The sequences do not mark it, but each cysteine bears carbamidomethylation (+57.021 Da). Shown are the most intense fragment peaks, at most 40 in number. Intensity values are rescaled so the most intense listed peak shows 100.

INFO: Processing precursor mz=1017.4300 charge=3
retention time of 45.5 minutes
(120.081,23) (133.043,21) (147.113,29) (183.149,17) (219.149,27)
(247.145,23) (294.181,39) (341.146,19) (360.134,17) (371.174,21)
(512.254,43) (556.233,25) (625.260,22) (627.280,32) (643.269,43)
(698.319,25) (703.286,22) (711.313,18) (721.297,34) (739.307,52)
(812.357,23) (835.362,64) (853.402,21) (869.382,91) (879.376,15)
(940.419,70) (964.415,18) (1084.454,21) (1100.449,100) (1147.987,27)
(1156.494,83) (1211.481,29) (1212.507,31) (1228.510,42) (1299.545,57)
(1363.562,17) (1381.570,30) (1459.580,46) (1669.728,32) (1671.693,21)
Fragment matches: immonium F (120.081) | immonium C(cam) (133.043) | y1 (147.113) | a2 (219.149) | b2 (247.145) | y2 (294.181) | y6-NH3++ (341.146) | internal-CAQ (360.134) | internal-PLC (371.174) | y4 (512.254) | internal-PGADTN (556.233) | y5 (627.280) | y6 (698.319) | a7 (711.313) | b7-H2O (721.297) | b7 (739.307) | y7 (812.357) | y15++ (835.362) | y8 (869.382) | y9 (940.419) | b10 (964.415) | y10 (1100.449) | y22-NH3++ (1147.987) | y22++ (1156.494) | y11-NH3 (1211.481) | y11 (1228.510) | y12 (1299.545) | b14-H2O (1363.562) | b14 (1381.570) | y13 (1459.580) | y15 (1669.728)
Rank 1: VFSSSCAPGADTNSPLCAQCAGNADSMFK - 99%
Mods: only the fixed ones
Molecular formula: C124H192N36O46S4
Theoretical neutral mass: 3049.2674 Da
Mass error: +0.2 ppm
Explained intensity: 85%
Backbone bonds with an ion: 16 of 28

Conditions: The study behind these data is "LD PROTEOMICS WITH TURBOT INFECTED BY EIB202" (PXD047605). Sample from Scophthalmus maximus. Sample details: material: liver lipid droplets; time: 48 hours post-injection; treatment: PBS injection (control). Protease: trypsin. Instrument: Q Exactive HF (fragmentation by HCD).